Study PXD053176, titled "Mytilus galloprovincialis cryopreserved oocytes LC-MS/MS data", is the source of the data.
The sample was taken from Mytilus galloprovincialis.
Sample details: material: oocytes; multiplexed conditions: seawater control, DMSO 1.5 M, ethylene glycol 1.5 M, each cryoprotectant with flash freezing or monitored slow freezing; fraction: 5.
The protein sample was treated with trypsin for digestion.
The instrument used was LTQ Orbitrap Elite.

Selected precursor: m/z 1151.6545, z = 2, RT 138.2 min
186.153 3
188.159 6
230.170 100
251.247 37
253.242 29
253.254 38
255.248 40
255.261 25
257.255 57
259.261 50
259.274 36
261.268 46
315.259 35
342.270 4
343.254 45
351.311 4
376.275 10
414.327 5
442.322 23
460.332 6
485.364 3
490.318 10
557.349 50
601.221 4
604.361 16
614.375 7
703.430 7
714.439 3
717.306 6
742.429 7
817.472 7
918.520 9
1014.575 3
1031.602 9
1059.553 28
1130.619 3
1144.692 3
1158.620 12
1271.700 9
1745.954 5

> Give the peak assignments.
376.28: y1; 490.32: y2; 604.36: y3; 703.43: y4; 817.47: y5; 918.52: y6; 1031.60: y7; 1144.69: y8; 1745.95: y14; 343.25: b1; 442.32: b2; 557.35: b3; 614.38: b4; 742.43: b5; 1059.55: b8; 1158.62: b9; 1271.70: b10; 1014.58: y7-NH3; 315.26: a1; 414.33: a2; 714.44: a5; 1130.62: a9; 230.17: tag ion

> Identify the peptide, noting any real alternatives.
[+229.1629]-IVN[+0.9840]GQTTDVILTNVNNK[+229.1629] (confidence 99%)

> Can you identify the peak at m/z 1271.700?
m/z 1271.700: b10, the first 10 residues (IVNGQTTDVI), charge 1+.

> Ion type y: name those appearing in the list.
y1, y2, y3, y4, y5, y6, y7, y8 and y14.